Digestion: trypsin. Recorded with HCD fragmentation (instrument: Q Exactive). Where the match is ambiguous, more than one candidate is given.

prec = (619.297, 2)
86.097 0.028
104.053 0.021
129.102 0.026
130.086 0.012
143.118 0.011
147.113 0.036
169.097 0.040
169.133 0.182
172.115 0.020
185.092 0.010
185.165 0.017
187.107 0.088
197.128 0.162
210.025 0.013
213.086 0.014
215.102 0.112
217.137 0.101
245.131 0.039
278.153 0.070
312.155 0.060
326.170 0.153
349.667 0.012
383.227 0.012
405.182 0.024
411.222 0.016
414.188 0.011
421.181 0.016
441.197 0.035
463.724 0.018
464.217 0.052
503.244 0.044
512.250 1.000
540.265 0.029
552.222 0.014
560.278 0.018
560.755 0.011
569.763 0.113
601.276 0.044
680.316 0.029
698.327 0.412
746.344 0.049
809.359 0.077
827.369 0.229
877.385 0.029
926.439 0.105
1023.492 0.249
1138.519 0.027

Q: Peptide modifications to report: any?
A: No, none to report.

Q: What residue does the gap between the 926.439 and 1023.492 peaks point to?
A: Delta = 97.053; match: proline (P) (residue mass 97.053).

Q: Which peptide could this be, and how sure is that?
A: VDPVEPHGEMK, near certain, 99%

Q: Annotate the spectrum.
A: y1 = 147.113 | y2 = 278.153 | y4 = 464.217 | y5 = 601.276 | y6 = 698.327 | y6^2 = 349.667 | y7 = 827.369 | y7^2 = 414.188 | y8 = 926.439 | y8^2 = 463.724 | y9 = 1023.492 | y9^2 = 512.250 | y10 = 1138.519 | y10^2 = 569.763 | b2 = 215.102 | b3 = 312.155 | b4 = 411.222 | b5 = 540.265 | y1-H2O = 129.102 | y1-NH3 = 130.086 | y6-H2O = 680.316 | y7-H2O = 809.359 | y7-H2O^2 = 405.182 | y9-H2O^2 = 503.244 | y10-H2O^2 = 560.755 | a2 = 187.107 | a4 = 383.227 | internal-PV-CO = 169.133 | internal-DP-CO = 185.092 | internal-PV = 197.128 | internal-DP = 213.086 | internal-PVE = 326.170 | internal-EPHG = 421.181 | internal-DPVE = 441.197 | internal-PHGEM = 552.222 | internal-PVEPH = 560.278 | Imm-M = 104.053